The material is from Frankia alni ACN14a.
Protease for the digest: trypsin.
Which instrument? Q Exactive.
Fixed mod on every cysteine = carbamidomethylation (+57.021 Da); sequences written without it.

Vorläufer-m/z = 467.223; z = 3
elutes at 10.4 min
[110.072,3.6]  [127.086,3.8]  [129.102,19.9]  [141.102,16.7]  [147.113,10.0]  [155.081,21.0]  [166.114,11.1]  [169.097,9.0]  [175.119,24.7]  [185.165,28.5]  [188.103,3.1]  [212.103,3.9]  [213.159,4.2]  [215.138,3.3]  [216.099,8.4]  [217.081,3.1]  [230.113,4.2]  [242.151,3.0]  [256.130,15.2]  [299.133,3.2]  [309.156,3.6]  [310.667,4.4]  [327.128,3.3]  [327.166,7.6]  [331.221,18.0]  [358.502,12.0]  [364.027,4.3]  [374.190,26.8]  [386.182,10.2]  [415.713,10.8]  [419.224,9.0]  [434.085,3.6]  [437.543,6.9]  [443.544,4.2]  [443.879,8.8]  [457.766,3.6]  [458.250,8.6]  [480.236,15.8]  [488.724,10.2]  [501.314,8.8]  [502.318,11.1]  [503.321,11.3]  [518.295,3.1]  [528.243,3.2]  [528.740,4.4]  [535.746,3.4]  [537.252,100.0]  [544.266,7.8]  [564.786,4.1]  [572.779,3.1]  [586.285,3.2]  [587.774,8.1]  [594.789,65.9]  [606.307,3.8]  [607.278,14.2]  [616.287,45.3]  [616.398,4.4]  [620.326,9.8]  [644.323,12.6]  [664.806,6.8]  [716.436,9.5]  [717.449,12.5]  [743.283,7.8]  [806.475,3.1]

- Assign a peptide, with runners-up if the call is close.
  - APGTPGGDAETDRR, very strong, 99%

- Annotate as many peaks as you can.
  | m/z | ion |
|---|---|
| 537.252 | y10++ |
| 616.287 | y12++ |
| 374.190 | y6++ |
| 175.119 | y1 |
| 155.081 | PG internal |
| 331.221 | y2 |
| 141.102 | a2 |
| 256.130 | PGT internal |
| 607.278 | y12-H2O++ |
| 166.114 | y2++ |
| 488.724 | y9++ |
| 169.097 | b2 |
| 587.774 | y11++ |
| 327.166 | b4 |
| 664.806 | y13++ |
| 528.740 | y10-NH3++ |
| 443.544 | y13+++ |
| 212.103 | PGG internal |
| 127.086 | PG-CO internal |
| 309.156 | b4-H2O |
| 327.128 | PGGD internal |
| 528.243 | y10-H2O++ |
| 217.081 | TD internal |